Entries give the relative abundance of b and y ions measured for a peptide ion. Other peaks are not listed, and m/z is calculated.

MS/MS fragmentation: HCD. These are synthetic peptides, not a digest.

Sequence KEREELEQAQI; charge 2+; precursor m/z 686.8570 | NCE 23
260.16	11	y2+
331.20	6	y3+
459.26	3	y4+
521.76	8	b8++
543.29	4	b4+
557.28	19	b9++
588.30	1	y5+
621.31	100	b10++
672.33	4	b5+
785.42	5	b6+
914.46	8	b7+
1042.52	9	b8+
1113.55	18	b9+
1115.57	1	y9+
1244.61	1	y10+

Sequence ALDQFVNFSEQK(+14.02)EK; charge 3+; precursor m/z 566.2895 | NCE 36
147.11	18	y1+
185.13	55	b2+
300.16	13	b3+
381.70	7	y6++
418.27	25	y3+
455.24	7	y7++
512.26	27	y8++
546.32	27	y4+
561.79	22	y9++
635.33	29	y10++
675.37	22	y5+
699.36	10	y11++
756.87	27	y12++
762.40	70	y6+
788.39	2	b7+
909.47	50	y7+
1023.51	100	y8+
1122.58	35	y9+
1269.65	21	y10+

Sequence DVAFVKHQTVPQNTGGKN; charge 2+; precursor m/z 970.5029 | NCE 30
286.14	26	b3+
375.20	13	y4+
433.21	32	b4+
476.25	10	y5+
532.28	10	b5+
590.29	9	y6+
640.82	9	y12++
704.87	9	y13++
815.40	100	y8+
863.46	7	y16++
904.48	12	b17++
925.49	12	b8+
1015.52	7	y10+
1125.61	57	b10+
1143.58	7	y11+
1280.63	18	y12+
1408.73	7	y13+

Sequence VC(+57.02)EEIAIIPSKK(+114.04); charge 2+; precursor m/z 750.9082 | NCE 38
260.11	21	b2+
261.16	14	y1+
389.15	10	b3+
389.25	24	y2+
476.28	14	y3+
518.19	9	b4+
573.34	100	y4+
631.28	3	b5+
686.42	22	y5+
702.31	3	b6+
799.50	4	y6+
870.54	10	y7+
983.62	3	y8+

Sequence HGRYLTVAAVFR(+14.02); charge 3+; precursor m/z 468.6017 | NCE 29
176.10	3	b3++
189.13	15	y1+
218.14	1	y3++
257.63	5	b4++
289.18	2	y5++
314.17	14	b5++
336.20	19	y2+
364.70	47	b6++
414.23	43	b7++
435.27	31	y3+
449.75	34	b8++
485.27	18	b9++
506.31	62	y4+
577.35	100	y5+
605.36	1	y10++
627.34	7	b5+
633.87	63	y11++
676.41	25	y6+
728.38	20	b6+
777.46	12	y7+
827.45	10	b7+
898.49	6	b8+
969.53	6	b9+
1053.61	1	y9+

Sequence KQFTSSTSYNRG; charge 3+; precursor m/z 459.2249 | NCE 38
232.14	6	y2+
255.13	2	y4++
257.16	7	b2+
346.18	56	y3+
404.23	14	b3+
434.21	5	b8++
505.28	9	b4+
509.25	74	y4+
592.31	8	b5+
596.28	100	y5+
697.33	21	y6+
784.36	6	y7+

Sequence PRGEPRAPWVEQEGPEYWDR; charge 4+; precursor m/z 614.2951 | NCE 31
175.12	25	y1+
254.16	3	b2+
290.15	13	y2+
320.15	4	y4++
347.19	1	b6++
349.85	4	b9+++
382.71	3	b7++
382.88	1	b10+++
425.89	2	b11+++
431.24	1	b8++
433.20	56	y6++
440.23	16	b4+
461.71	12	y7++
476.23	42	y3+
511.59	2	b13+++
524.28	50	b9++
573.81	88	b10++
638.33	100	b11++
639.29	55	y4+
702.36	55	b12++
766.88	32	b13++
768.33	23	y5+
786.37	7	y19+++
795.39	51	b14++
865.38	35	y6+
908.44	8	b16++
922.41	27	y7+
1051.45	8	y8+
1179.51	1	y9+

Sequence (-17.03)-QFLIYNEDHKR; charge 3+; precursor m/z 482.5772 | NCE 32
175.12	12	y1+
220.64	3	y3++
259.11	3	b2+
278.15	2	y4++
303.21	6	y2+
342.67	3	y5++
372.19	14	b3+
399.70	29	y6++
440.27	16	y3+
481.23	100	y7++
485.28	1	b4+
537.77	32	y8++
555.30	12	y4+
594.31	5	y9++
684.34	18	y5+
762.38	2	b6+
798.39	24	y6+
961.45	11	y7+

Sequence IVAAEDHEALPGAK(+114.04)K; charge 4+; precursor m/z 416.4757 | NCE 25
147.11	4	y1+
213.16	27	b2+
284.20	2	b3+
307.68	100	y5++
364.23	2	y6++
389.25	7	y2+
433.21	2	b8++
460.29	13	y3+
468.72	7	b9++
517.31	27	y4+
532.80	2	y9++
590.31	3	y10++
614.36	75	y5+
654.83	8	y11++
690.35	21	y12++
725.87	14	y13++
727.45	1	y6+
798.48	2	y7+
936.44	10	b9+

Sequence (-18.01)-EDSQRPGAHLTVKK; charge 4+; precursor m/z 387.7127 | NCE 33
147.11	100	y1+
227.07	63	b2+
275.21	52	y2+
294.71	10	y5++
299.63	8	b5++
314.10	12	b3+
363.24	15	y6++
369.56	19	y10+++
374.28	17	y3+
398.76	5	y7++
412.25	17	y11+++
427.27	13	y8++
441.26	25	y12+++
475.32	57	y4+
475.79	45	y9++
479.60	6	y13+++
588.41	40	y5+
598.26	11	b5+
695.31	6	b6+
725.47	9	y6+
823.37	7	b8+
853.53	9	y8+

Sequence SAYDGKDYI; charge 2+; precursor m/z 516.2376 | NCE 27
132.10	25	y1+
159.08	65	b2+
295.17	4	y2+
322.14	8	b3+
369.16	3	b7++
437.20	42	y7++
472.72	1	y8++
538.29	4	y4+
595.31	43	y5+
622.28	1	b6+
710.34	74	y6+
737.31	12	b7+
873.40	100	y7+
900.37	22	b8+
944.44	5	y8+